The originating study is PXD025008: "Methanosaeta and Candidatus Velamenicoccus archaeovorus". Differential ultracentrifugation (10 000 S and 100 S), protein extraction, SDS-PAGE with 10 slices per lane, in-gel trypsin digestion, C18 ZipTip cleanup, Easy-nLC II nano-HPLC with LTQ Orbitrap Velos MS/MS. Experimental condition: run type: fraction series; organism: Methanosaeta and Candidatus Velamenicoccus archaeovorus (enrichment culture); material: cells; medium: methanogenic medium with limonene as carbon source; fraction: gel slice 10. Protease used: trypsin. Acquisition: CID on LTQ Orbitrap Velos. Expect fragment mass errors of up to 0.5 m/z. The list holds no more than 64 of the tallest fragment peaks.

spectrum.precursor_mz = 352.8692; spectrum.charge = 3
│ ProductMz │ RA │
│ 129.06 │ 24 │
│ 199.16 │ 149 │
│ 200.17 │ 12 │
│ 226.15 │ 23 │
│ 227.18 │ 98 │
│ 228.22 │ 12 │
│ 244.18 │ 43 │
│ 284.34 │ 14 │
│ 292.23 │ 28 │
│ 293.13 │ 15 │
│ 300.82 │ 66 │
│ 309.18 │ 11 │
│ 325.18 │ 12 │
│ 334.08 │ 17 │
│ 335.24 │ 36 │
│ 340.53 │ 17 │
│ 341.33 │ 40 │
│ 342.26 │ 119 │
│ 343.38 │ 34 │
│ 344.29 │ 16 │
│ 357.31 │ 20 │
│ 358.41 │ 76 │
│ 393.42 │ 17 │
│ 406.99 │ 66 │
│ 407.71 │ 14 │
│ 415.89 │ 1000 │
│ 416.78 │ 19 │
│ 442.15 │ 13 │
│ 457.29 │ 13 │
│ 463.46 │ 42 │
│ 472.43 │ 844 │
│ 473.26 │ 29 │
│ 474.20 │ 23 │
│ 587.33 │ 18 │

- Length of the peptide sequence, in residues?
  Residues: 9.

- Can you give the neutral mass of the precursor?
  1055.586 Da. Working: subtract the proton mass 1.00728 from the m/z, then multiply by 3.

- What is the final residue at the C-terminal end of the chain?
  The residue is lysine (K).

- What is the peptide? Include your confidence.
  LLDDKDLPK
Confidence: 99%

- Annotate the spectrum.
  m/z 129.06: y_1-H2O
m/z 199.16: a_2
m/z 226.15: y_2-H2O
m/z 227.18: b_2
m/z 244.18: y_2
m/z 300.82: y_5^2+
m/z 342.26: b_3
m/z 358.41: y_6^2+
m/z 415.89: y_7^2+
m/z 457.29: b_4
m/z 463.46: y_8-H2O^2+
m/z 472.43: y_8^2+

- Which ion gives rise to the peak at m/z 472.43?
  The peak at m/z 472.43 is the ion y_8^2+, which here means the last 8 residues (LDDKDLPK), charge 2+.